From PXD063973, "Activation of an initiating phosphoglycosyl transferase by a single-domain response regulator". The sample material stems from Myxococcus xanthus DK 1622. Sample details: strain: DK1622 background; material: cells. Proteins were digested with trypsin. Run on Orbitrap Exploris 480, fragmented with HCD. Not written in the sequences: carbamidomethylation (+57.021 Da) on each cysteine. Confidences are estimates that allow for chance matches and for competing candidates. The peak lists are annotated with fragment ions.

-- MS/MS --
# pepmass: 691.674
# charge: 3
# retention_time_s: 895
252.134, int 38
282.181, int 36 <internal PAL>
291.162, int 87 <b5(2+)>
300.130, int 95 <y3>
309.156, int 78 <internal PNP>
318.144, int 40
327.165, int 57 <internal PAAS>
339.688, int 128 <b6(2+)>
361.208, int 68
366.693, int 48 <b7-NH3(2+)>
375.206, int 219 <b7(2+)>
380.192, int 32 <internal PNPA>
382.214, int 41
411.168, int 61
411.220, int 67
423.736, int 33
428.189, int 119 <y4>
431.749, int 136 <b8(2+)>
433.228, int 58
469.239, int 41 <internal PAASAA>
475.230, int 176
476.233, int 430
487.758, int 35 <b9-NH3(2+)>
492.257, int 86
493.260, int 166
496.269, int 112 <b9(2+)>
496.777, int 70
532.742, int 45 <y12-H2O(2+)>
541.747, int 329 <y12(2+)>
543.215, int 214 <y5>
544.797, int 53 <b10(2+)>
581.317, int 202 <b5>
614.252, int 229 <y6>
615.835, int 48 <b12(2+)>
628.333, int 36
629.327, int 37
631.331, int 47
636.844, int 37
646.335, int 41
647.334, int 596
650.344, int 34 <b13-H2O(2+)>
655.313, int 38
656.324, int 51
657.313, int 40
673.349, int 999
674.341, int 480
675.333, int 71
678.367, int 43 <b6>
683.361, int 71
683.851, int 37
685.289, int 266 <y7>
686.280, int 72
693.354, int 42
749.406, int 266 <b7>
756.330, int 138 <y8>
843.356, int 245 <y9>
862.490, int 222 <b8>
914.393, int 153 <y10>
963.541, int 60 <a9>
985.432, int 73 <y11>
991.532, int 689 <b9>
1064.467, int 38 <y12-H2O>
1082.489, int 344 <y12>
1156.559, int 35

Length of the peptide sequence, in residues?
21 amino acid residues.

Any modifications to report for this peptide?
Affirmative: deamidation on N17.

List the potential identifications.
VRNPNPALEPAASAAAN[Deamidated]QGSH - 0.98

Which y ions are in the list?
y3, y4, y5, y6, y7, y8, y9, y10, y11 and y12.

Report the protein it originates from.
Molybdopterin oxidoreductase, iron-sulfur binding subunit (MXAN_6079, Q1CZF9), residues 1044 to 1064.

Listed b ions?
b5, b6, b7, b8, b9, b10 and b12.

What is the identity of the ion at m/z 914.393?
Ion: y10. m/z: 914.393. Corresponds to the last 10 residues (ASAAANQGSH), charge 1+.